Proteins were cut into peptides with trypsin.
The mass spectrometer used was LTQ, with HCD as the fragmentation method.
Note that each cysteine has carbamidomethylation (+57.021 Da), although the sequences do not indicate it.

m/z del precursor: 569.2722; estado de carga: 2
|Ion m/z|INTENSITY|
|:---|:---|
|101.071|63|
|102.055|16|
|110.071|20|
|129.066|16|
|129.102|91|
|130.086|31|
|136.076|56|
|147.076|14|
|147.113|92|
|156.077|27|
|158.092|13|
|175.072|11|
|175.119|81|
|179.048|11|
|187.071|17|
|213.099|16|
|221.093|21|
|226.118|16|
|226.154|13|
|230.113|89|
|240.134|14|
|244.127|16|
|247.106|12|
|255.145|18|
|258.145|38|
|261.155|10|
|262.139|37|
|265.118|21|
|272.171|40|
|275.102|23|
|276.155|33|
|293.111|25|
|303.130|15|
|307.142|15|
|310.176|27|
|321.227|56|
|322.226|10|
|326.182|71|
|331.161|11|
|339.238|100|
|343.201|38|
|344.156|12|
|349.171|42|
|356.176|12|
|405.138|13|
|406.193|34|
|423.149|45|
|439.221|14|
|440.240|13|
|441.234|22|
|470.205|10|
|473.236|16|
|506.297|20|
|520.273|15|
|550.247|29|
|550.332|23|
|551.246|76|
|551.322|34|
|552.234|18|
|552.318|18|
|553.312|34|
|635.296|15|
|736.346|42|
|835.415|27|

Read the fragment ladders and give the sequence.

Taking the precursor at m/z 569.2722 with its charge of 2+, we get a neutral mass of 1136.530 Da.

The y series is read from the C-terminus and starts from water plus a proton (19.018):
y1 147.113: +128.095 = K
y2 261.155: +114.042 = N
y 520.273: +259.118 = tentatively C(+57.02) + V, or K + M, or M + Q, order unknown
y 635.296: +115.023 = D
y 736.346: +101.050 = T
y 835.415: +99.069 = V
Spacing between the final y ion and MH+: 302.12 = an unread stretch

The b ions, taken from the N-terminus, build up from a proton (1.007):
b2 175.072: +174.065 = maybe S + S
b3 303.130: +128.058 = Q

The steps fix <174.065>QVTD<259.118>NK, where a mass stands for residues that they leave open.

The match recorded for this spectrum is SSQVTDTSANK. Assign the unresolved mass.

The gap of 174.065 is SS, calculated 174.064.
The gap of 259.118 is TSA, calculated 259.117.
Total: 1136.531 Da calculated, 1136.530 Da from the precursor.

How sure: 0.99
Ions assigned: y1 +K at 147.113, y2 +N at 261.155, y5 +TSA at 520.273, y6 +D at 635.296, y7 +T at 736.346, y8 +V at 835.415, b2 +SS at 175.072, b3 +Q at 303.130, y1-18 at 129.102, y1-17 at 130.086, y2-17 at 244.127, y9-18^2 at 473.236, a2 at 147.076, Imm-Q at 101.071